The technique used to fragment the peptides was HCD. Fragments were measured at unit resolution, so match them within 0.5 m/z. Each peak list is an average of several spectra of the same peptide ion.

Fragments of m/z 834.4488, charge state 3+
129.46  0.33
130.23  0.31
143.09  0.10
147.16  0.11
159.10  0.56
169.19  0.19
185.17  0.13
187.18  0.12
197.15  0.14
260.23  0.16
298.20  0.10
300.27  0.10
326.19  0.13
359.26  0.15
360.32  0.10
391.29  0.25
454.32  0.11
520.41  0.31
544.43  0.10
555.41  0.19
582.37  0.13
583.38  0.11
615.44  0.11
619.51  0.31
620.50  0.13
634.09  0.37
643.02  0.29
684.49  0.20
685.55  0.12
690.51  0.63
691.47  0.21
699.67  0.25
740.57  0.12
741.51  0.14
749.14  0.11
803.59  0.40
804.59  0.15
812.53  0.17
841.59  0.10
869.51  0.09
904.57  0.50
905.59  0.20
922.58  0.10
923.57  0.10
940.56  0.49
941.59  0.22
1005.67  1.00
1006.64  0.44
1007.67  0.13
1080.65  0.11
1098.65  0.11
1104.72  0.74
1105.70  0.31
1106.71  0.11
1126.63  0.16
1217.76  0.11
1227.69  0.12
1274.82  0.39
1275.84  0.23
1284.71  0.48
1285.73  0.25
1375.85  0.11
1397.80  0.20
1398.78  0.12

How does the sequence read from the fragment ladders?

The 3+ precursor ion, m/z 834.4488, has neutral mass 2500.325 Da.

Reading the y ions from the C-terminus, with water plus a proton (19.018) as the start:
y1 147.16: +128.14 = K/Q
y2 260.23: +113.07 = L/I
y3 391.29: +131.06 = M
y4 520.41: +129.12 = E
y5 619.51: +99.10 = V
y6 690.51: +71.00 = A
y7 803.59: +113.08 = L/I
y8 904.57: +100.98 = T
y9 1005.67: +101.10 = T
y10 1104.72: +99.05 = V
y11 1217.76: +113.04 = L/I
y12 1274.82: +57.06 = G
y13 1375.85: +101.03 = T
MH+ - last y ion: 1125.48 = a stretch of undetermined residues

b series | from N-terminus | start H+ (1.007):
b ion 359.26: +358.25 = a stretch of undetermined residues
b ion 555.41: +196.15 = a gap consistent with P + V
b ion 684.49: +129.08 = E
b ion 741.51: +57.02 = G
b ion 812.53: +71.02 = A
b ion 940.56: +128.03 = K/Q
b ion 1126.63: +186.07 = W
b ion 1227.69: +101.06 = T
b ion 1284.71: +57.02 = G
b ion 1397.80: +113.09 = L/I

Together the steps give [gap 358.25][gap 196.15]EGA(K/Q)WTGLVTTLAVEML(K/Q), with each open stretch written as its mass. Read L as L or I.

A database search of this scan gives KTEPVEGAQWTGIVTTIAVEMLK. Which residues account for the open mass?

358.25: KTE, 358.185 by calculation
196.15: PV, 196.121 by calculation
Whole peptide: calculated 2500.325 Da, measured 2500.325.

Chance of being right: 99%
Fragment ions:
y(9): 1005.67
y(10): 1104.72
y(6): 690.51
W immonium: 159.10
y(8): 904.57
b(9): 940.56
b(12): 1284.71
y(9) 13C: 1006.64
y(7): 803.59
y(12): 1274.82
b(12)-H2O^2+: 634.09
y(5): 619.51
y(4): 520.41
y(10) 13C: 1105.70
b(12)^2+: 643.02
y(3): 391.29
b(13)^2+: 699.67
b(12) 13C: 1285.73
y(12) 13C: 1275.84
b(9) 13C: 941.59
y(6) 13C: 691.47
y(8) 13C: 905.59
b(13): 1397.80
b(6): 684.49
b(5): 555.41
b(8): 812.53
y(2): 260.23
b(10): 1126.63
b(3): 359.26
y(7) 13C: 804.59
b(7): 741.51
y(5) 13C: 620.50
b(13) 13C: 1398.78
b(11): 1227.69
y(13): 1375.85
b(14)^2+: 749.14
y(11): 1217.76
a(10): 1098.65
y(1): 147.16
b(9)-NH3: 923.57
b(9)-H2O: 922.58